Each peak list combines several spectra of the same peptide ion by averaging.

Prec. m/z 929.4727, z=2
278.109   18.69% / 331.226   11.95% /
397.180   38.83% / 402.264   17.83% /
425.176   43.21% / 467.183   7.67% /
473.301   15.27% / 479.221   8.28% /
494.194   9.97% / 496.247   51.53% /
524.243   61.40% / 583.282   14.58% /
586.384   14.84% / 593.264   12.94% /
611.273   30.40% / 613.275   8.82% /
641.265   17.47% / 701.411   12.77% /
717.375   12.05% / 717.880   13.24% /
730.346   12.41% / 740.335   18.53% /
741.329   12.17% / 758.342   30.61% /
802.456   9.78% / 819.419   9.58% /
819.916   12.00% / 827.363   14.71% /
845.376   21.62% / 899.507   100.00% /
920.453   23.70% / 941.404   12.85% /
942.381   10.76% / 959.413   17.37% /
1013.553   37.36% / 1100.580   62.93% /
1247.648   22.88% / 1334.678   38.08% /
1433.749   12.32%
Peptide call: GYGFVSFSNPTDLAAAIK (prob. 99%)
Elemental formula: C86H128N20O26
Explained intensity: 94%
Order not fixed by the main ion series: G1-Y2, A16-K18
Peak assignments: y3 = 331.226, y4 = 402.264, y5 = 473.301, y6 = 586.384, y7 = 701.411, y8 = 802.456, y9 = 899.507, y10 = 1013.553, y11 = 1100.580, y12 = 1247.648, y13 = 1334.678, y14 = 1433.749, y14^2 = 717.375, y16^2 = 819.419, b3 = 278.109, b4 = 425.176, b5 = 524.243, b6 = 611.273, b7 = 758.342, b8 = 845.376, b9 = 959.413, b6-18 = 593.264, b7-18 = 740.335, b8-18 = 827.363, b9-18 = 941.404, b9-17 = 942.381, a4 = 397.180, a5 = 496.247, a6 = 583.282, a7 = 730.346, precursor-18^2 = 920.453, y14^2 13C = 717.880, b7-18 13C = 741.329, y16^2 13C = 819.916

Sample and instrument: Sample organism: Zea mays. Fragmented by CID.